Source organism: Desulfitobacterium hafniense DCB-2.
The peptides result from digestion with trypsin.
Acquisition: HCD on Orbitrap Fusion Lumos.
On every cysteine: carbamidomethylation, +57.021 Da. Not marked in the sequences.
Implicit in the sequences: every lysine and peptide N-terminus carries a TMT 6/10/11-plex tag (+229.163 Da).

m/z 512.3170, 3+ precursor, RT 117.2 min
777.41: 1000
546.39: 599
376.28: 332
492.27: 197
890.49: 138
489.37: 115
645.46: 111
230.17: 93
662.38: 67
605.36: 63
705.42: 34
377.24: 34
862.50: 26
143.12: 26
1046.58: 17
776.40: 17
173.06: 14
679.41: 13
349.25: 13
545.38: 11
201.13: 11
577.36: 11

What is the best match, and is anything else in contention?
FDIGDIVGIK - 0.99

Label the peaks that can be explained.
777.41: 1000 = b5
546.39: 599 = y3
376.28: 332 = y1
492.27: 197 = b2
890.49: 138 = b6
489.37: 115 = y2
645.46: 111 = y4
230.17: 93 = tag ion
662.38: 67 = b4
605.36: 63 = b3
705.42: 34 = ?
377.24: 34 = b1
862.50: 26 = a6
143.12: 26 = ?
1046.58: 17 = b8
776.40: 17 = ?
173.06: 14 = int GD
679.41: 13 = ?
349.25: 13 = a1
545.38: 11 = ?
201.13: 11 = ?
577.36: 11 = a3

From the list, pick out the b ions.
b1, b2, b3, b4, b5, b6 and b8.

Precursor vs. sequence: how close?
The calculated value is m/z 512.3130, and the resulting error is +7.8 ppm.

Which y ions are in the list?
y1, y2, y3 and y4.